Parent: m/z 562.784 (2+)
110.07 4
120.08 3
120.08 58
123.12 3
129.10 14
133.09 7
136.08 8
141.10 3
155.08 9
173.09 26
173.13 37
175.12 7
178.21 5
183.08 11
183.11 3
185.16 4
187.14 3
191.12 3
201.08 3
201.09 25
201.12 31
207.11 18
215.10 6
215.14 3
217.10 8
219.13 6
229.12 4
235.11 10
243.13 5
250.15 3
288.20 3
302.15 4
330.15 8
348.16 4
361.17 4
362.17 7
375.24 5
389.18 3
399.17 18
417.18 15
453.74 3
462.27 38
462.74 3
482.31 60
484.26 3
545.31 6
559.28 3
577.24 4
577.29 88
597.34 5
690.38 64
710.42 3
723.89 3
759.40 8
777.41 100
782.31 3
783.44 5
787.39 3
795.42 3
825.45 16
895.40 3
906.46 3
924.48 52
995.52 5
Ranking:
#1 EAFSLDSSLR [99%]
Molecular formula: C48H77N13O18; Cleavages seen: 9 of 9; Source protein: Tyrosine-protein phosphatase non-receptor type 23 (PTPN23, Q9H3S7); Observed mass: 1123.553 Da
Peak annotations:
ion	m/z
imm. F	120.08
a2+	173.09
internal SL-CO	173.13
y1+	175.12
b2-H2O+	183.08
internal SL-H2O	183.11
b2+	201.09
internal SL	201.12
internal FS-CO	207.11
internal FS-H2O	217.10
internal LD	229.12
internal FS	235.11
y2+	288.20
b3-H2O+	330.15
b3+	348.16
y3+	375.24
b4-H2O+	417.18
y8-H2O++	453.74
y4+	462.27
y8++	462.74
y5-H2O+	559.28
y5+	577.29
y6+	690.38
y7-H2O+	759.40
y7+	777.41
y8-H2O+	906.46
y8+	924.48
y9+	995.52

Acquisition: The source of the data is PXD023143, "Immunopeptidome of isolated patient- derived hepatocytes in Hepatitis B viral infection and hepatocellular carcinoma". Sample from Homo sapiens. Experimental condition: extract: HLA-I bound peptides (immunoprecipitation). Sample preparation did not include digestion with a protease. Mass spectrometer: Orbitrap Fusion Lumos. Fragmentation method: HCD.